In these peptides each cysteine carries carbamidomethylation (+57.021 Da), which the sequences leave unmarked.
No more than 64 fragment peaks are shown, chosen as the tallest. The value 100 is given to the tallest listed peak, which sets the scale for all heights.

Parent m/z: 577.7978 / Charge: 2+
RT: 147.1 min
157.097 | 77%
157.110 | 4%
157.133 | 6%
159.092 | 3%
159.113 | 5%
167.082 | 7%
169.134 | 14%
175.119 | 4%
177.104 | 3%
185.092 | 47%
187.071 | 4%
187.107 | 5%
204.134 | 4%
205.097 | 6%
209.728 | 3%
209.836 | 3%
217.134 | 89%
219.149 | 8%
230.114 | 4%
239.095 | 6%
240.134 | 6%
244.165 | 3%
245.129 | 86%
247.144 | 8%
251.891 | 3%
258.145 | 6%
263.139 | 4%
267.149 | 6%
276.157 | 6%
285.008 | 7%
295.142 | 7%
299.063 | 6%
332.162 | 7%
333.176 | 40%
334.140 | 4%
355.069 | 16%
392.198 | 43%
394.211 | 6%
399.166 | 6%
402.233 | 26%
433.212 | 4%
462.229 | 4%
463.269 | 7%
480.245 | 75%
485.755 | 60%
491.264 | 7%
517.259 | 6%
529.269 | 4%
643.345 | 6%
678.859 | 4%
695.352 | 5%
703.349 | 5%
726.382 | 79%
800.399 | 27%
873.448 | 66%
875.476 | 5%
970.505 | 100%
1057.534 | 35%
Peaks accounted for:
* 276.157 = y2 +EK
* 333.176 = y3 +G
* 480.245 = y4 +F
* 726.382 = y6 +FV
* 873.448 = y7 +F
* 970.505 = y8 +P
* 485.755 = y8^2+
* 1057.534 = y9 +S
* 529.269 = y9^2+
* 185.092 = b2 +PS
* 258.145 = y2-H2O
* 167.082 = b2-H2O
* 157.097 = a2
* 187.071 = int GE
* 205.097 = int FG
* 217.134 = int PF-CO
* 219.149 = int FV-CO
* 245.129 = int PF
* 247.144 = int FV
* 267.149 = int FF-CO
* 295.142 = int FF
* 332.162 = int SPF
* 334.140 = int FGE
* 392.198 = int PFF
* 394.211 = int FFV
* 491.264 = int PFFV
* 695.352 = int PFFVFG
Candidate: PSPFFVFGEK (near certain)
Chemical formula: C58H79N11O14; Calculated monoisotopic mass: 1153.5808 Da; Precursor mass error: +0.2 ppm; Cleavages seen: 7 of 9; Source protein: ATP-dependent RNA helicase A (DHX9, Q08211); Protein positions: 1039-1048; Taxon: Homo sapiens; Neutral mass: 1153.581 Da; Residues the ladder does not order: F5-V6, E9-K10

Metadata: Biological source: Homo sapiens. Proteogenomic study of the HEK-293 human cell line that searched shotgun proteome data against a customised database built from exome data to find coding genomic variants at the proteome level. The runs are HEK-293 lysate digests, mostly a fractionated series with repeat injections, plus a few unfractionated runs. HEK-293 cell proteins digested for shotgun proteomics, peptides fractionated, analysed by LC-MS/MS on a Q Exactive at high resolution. The sample: strain: HEK-293; material: cells; method: Q Exactive shotgun LC-MS/MS. These are HCD spectra.